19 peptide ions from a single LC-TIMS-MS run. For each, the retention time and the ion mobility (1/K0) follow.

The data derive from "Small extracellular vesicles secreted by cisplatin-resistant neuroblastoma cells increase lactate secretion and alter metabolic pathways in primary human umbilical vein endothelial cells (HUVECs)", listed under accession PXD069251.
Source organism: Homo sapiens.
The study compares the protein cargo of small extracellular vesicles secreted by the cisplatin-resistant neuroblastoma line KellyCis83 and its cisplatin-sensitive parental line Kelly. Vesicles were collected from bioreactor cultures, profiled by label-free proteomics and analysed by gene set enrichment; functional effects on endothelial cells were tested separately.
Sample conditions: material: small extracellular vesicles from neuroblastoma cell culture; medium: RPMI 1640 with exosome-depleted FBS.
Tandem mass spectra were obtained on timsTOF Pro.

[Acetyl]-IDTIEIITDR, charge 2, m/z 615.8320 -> 1/K0 0.925, RT 44.2 min
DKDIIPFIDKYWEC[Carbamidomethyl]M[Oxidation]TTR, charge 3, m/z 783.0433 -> 1/K0 0.938, RT 43.8 min
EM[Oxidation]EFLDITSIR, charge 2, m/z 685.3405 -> 1/K0 0.966, RT 40.9 min
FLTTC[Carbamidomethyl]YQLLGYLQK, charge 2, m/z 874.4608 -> 1/K0 1.100, RT 48.0 min
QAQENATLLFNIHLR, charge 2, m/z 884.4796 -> 1/K0 1.154, RT 40.0 min
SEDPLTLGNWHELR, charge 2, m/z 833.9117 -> 1/K0 1.069, RT 35.9 min
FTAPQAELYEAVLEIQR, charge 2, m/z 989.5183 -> 1/K0 1.151, RT 52.5 min
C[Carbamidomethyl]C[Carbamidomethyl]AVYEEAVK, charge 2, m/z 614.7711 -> 1/K0 0.917, RT 18.4 min
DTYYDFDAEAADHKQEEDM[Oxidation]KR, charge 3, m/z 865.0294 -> 1/K0 1.026, RT 18.9 min
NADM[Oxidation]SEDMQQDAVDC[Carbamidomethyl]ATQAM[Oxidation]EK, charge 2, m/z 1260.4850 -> 1/K0 1.239, RT 23.6 min
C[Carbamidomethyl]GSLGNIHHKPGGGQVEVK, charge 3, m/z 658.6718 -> 1/K0 0.902, RT 10.4 min
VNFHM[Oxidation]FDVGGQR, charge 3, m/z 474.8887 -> 1/K0 0.736, RT 25.0 min
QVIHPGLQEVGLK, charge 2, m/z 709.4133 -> 1/K0 1.021, RT 25.7 min
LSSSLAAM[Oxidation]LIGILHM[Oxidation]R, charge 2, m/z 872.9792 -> 1/K0 1.196, RT 50.3 min
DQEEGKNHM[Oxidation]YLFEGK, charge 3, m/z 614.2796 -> 1/K0 0.901, RT 15.7 min
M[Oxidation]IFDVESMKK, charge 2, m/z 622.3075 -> 1/K0 0.919, RT 23.9 min
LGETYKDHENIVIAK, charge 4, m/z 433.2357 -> 1/K0 0.805, RT 18.8 min
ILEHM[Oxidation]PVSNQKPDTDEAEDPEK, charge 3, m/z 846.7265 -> 1/K0 0.951, RT 14.9 min
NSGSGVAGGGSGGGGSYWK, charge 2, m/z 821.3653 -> 1/K0 1.021, RT 17.6 min